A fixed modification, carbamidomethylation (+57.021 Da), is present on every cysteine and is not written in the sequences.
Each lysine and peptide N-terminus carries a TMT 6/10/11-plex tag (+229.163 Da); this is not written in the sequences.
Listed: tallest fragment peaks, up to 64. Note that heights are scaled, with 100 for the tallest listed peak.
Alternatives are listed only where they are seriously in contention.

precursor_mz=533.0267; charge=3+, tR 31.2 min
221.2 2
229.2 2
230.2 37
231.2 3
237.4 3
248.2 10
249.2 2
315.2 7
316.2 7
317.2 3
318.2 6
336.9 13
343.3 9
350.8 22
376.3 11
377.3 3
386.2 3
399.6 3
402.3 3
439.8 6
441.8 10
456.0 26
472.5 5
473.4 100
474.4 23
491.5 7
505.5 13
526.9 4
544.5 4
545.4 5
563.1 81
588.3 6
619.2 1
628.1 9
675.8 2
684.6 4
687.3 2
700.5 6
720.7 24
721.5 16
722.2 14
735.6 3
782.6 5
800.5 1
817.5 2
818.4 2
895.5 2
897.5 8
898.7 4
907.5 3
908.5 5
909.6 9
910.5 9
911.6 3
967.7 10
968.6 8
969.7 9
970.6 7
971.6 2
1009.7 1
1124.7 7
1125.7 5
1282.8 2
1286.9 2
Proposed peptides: {"LKPLVDPK": "confident"}
Chemical formula: C67[13C]12H136N13[15N]3O17 | Theoretical neutral mass: 1596.0583 Da | Share of listed intensity explained: 55% | Cleavages seen: 7 of 7 | Precursor neutral mass: 1596.058 Da | Stretches of unproven order: none
Fragment matches: 237.4 -> y2++; 343.3 -> b1; 350.8 -> b2++; 376.3 -> y1; 377.3 -> y1 iso1; 456.0 -> b4++; 473.4 -> y2; 474.4 -> y2 iso1; 505.5 -> b5++; 563.1 -> b6++; 588.3 -> y3; 628.1 -> y7++; 687.3 -> y4; 700.5 -> b2; 782.6 -> y5-H2O; 800.5 -> y5; 897.5 -> y6; 898.7 -> y6 iso1; 1009.7 -> b5; 1124.7 -> b6; 1125.7 -> b6 iso1

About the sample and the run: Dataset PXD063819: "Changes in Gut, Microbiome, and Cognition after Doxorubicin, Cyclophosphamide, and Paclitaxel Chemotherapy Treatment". The biological material was derived from Mus musculus. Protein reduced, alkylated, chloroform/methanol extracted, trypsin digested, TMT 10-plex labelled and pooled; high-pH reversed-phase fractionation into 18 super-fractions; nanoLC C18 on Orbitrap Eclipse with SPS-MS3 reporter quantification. Protease for the digest: trypsin. Recorded on Orbitrap Eclipse. Low-resolution MS/MS; allow 0.5 m/z on fragment masses.